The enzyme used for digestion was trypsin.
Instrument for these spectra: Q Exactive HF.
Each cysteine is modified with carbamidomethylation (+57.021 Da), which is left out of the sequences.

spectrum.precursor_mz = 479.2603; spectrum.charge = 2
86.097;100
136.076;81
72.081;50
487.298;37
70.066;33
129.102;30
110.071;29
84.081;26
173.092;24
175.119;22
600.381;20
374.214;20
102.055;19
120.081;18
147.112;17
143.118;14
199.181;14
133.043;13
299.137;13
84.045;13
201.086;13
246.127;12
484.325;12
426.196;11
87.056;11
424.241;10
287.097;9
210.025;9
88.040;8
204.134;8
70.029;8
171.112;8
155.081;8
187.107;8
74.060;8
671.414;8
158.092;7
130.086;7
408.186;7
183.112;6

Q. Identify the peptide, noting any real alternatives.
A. GDNALAQLR (very strong, 99%)

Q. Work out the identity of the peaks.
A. 84.045 -> imm(Q-NH3); 86.097 -> imm(L/I); 87.056 -> imm(N); 88.040 -> imm(D); 158.092 -> y1-NH3; 175.119 -> y1; 287.097 -> b3; 487.298 -> y4; 600.381 -> y5; 671.414 -> y6

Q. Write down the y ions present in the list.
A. y1, y4, y5 and y6.

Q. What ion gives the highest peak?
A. What appears at m/z 86.097 is imm(L/I), namely the immonium ion of leucine or isoleucine.

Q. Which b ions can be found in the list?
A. b3.

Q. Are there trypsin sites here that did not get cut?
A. Zero missed sites.